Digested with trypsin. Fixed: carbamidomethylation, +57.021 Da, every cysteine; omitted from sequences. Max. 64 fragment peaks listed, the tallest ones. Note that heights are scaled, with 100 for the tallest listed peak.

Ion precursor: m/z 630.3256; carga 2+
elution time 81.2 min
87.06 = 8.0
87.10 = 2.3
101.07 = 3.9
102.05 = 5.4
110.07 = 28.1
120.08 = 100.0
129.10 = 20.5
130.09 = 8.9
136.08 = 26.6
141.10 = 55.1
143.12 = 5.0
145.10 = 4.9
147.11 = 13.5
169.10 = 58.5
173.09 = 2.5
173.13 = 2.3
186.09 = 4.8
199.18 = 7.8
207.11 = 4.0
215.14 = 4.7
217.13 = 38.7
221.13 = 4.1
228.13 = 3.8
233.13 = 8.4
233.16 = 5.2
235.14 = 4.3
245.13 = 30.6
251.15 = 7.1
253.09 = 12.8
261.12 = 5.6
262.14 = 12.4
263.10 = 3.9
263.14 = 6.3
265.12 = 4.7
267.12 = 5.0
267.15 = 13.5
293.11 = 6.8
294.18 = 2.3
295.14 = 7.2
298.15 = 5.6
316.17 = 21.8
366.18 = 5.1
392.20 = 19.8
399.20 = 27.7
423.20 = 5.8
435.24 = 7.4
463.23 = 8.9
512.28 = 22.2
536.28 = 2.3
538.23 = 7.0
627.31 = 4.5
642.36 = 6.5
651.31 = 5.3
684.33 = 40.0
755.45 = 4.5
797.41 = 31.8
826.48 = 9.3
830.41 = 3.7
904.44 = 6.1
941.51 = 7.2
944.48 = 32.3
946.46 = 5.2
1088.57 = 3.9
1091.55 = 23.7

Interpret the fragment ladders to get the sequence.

For precursor m/z 630.3256 and charge 2+: neutral mass 1258.637 Da.

y series, reading in from the C-terminus, initial value water plus a proton (19.018):
y1 147.11: +128.09 = K
y2 262.14: +115.03 = D
y3 399.20: +137.06 = H
y4 512.28: +113.08 = L/I
y5 627.31: +115.03 = D
y6 684.33: +57.02 = G
y7 797.41: +113.08 = L/I
y8 944.48: +147.07 = F
y9 1091.55: +147.07 = F
Difference between MH+ and the last y ion: 168.09 = a gap that fits A + P (order open)

b series (read from the N-terminus; start 1.007, a proton):
b2 169.10: +168.09 = a gap that fits A + P (order open)
b3 316.17: +147.07 = F
b4 463.23: +147.06 = F

Combined: [gap 168.09]FFLGDLHDK. These steps give only the mass of each gap. Any L could be I.

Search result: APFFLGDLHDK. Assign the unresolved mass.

Gap 168.09 -> AP (168.090)
Total: 1258.635 Da calculated, 1258.637 Da from the precursor.

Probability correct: 0.99
Ions assigned: 147.11 (y1) | 262.14 (y2) | 399.20 (y3) | 512.28 (y4) | 627.31 (y5) | 684.33 (y6) | 797.41 (y7) | 944.48 (y8) | 1091.55 (y9) | 169.10 (b2) | 316.17 (b3) | 463.23 (b4) | 129.10 (y1-H2O) | 130.09 (y1-NH3) | 298.15 (b3-H2O) | 141.10 (a2) | 435.24 (a4) | 217.13 (PF-CO internal) | 245.13 (PF internal) | 251.15 (LH internal) | 253.09 (HD internal) | 267.15 (FF-CO internal) | 295.14 (FF internal) | 366.18 (DLH internal) | 392.20 (PFF internal) | 423.20 (GDLH internal) | 110.07 (H immonium) | 120.08 (F immonium)